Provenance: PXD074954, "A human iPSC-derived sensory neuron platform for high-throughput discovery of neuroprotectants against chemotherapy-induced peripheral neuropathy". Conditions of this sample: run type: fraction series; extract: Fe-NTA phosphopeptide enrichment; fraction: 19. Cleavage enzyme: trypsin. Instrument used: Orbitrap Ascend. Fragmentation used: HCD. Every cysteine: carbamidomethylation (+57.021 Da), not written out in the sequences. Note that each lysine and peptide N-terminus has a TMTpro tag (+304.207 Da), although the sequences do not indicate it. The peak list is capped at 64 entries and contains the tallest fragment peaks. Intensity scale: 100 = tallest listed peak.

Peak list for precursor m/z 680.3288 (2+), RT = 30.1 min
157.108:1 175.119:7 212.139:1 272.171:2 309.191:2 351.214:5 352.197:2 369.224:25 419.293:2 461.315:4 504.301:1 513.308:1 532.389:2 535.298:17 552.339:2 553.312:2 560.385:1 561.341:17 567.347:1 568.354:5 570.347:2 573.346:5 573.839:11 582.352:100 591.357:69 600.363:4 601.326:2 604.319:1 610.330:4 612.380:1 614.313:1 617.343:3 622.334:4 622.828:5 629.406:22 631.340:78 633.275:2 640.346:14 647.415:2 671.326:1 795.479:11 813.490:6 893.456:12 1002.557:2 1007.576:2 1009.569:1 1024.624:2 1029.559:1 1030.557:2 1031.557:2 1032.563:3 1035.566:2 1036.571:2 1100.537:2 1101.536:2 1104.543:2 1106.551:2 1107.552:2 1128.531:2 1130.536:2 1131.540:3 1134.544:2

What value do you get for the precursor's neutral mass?
Take the m/z, subtract 1.00728, multiply what remains by 2, and you get 1358.643 Da.

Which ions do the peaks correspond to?
175.119 -> y1, 272.171 -> y2, 369.224 -> y3, 633.275 -> y5, 461.315 -> b1, 560.385 -> b2, 157.108 -> y1-H2O, 351.214 -> y3-H2O, 352.197 -> y3-NH3, 535.298 -> y5-H3PO4, 629.406 -> b3-H3PO4, 893.456 -> b5-H3PO4, 532.389 -> a2, 631.340 -> p-H3PO4++, 671.326 -> p-H2O++

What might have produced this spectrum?
RVS[Phospho]PS[Phospho]PPR (confident)

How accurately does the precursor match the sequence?
The calculated m/z is 680.3290, so the error is -0.2 ppm.

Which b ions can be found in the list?
b1 and b2.

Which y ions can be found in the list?
y1, y2, y3 and y5.

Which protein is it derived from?
Zinc finger protein 318 (ZNF318, Q5VUA4), residues 77 to 84.